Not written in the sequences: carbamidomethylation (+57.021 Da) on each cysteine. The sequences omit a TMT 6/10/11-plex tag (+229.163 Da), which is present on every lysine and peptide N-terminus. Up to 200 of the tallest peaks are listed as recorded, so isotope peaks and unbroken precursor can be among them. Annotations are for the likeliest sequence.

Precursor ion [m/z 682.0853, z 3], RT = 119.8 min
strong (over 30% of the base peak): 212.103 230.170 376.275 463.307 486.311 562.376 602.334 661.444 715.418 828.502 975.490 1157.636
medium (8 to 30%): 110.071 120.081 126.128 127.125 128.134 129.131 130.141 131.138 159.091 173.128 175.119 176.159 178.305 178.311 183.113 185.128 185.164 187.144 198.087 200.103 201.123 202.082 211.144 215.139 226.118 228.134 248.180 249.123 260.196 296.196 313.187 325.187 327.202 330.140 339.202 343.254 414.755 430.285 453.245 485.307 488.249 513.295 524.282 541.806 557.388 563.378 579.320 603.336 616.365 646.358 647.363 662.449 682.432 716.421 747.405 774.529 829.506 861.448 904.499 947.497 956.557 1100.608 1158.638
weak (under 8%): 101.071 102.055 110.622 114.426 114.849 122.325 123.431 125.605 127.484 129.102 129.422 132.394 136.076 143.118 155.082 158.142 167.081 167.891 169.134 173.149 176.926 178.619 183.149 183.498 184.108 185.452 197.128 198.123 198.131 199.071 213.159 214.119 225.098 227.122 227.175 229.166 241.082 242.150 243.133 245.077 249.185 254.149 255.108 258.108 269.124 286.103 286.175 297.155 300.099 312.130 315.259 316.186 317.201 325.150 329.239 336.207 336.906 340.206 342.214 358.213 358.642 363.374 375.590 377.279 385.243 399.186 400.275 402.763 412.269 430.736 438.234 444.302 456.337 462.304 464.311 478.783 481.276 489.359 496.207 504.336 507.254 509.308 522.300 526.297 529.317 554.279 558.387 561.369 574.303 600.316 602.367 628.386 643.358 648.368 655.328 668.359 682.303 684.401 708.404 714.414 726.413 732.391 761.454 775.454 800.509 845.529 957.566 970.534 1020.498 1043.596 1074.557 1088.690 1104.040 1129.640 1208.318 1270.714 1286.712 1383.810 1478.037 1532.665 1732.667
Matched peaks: 715.418 -> b5; 828.502 -> b6; 463.307 -> y2; 602.334 -> b4; 230.170 -> whole tag; 562.376 -> y3; 376.275 -> y1; 661.444 -> y4; 1157.636 -> b10; 956.557 -> b7; 127.125 -> reporter ion; 130.141 -> reporter ion; 131.138 -> reporter ion; 774.529 -> y5; 129.131 -> reporter ion; 343.254 -> b1; 829.506 -> b6 iso1; 128.134 -> reporter ion; 1158.638 -> b10 iso1; 563.378 -> y3 iso1; 430.285 -> b2; 126.128 -> reporter ion; 716.421 -> b5 iso1; 228.134 -> int. GGL; 330.140 -> int. QSGG; 202.082 -> int. SGG; 185.164 -> int. LV-CO; 662.449 -> y4 iso1; 603.336 -> b4 iso1; 1100.608 -> b9; 242.150 -> int. LQ; 315.259 -> a1; 800.509 -> a6; 464.311 -> y2 iso1; 213.159 -> int. LV; 1088.690 -> y9; 1270.714 -> b11; 1043.596 -> b8; 377.279 -> y1 iso1; 286.175 -> int. VVS; 1383.810 -> b12; 227.175 -> int. LL; 957.566 -> b7 iso1; 1129.640 -> a10; 101.071 -> Imm-Q
Interpretation: LSGDLLQSGGLLVVSK
Confidence: 0.99
Modified residues: only the fixed ones
Monoisotopic mass: 2043.2345 Da
Precursor error: -0.2 ppm
Share of listed intensity explained: 46%
Cleavages seen: 14 of 15
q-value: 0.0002
From protein: Prostamide/prostaglandin F synthase (Prxl2b, Q9DB60)
Protein positions: 138-153
Species: Mus musculus
Peptide ends: one end was not made by the enzyme
Order not fixed by the main ion series: G3-D4

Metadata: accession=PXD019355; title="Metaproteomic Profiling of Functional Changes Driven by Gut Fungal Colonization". This one is from Mus musculus. The sample: material: jejunal tissue. Proteins were subjected to digestion with trypsin. The fragmentation method was HCD, and the measurements were made on Orbitrap Fusion Lumos.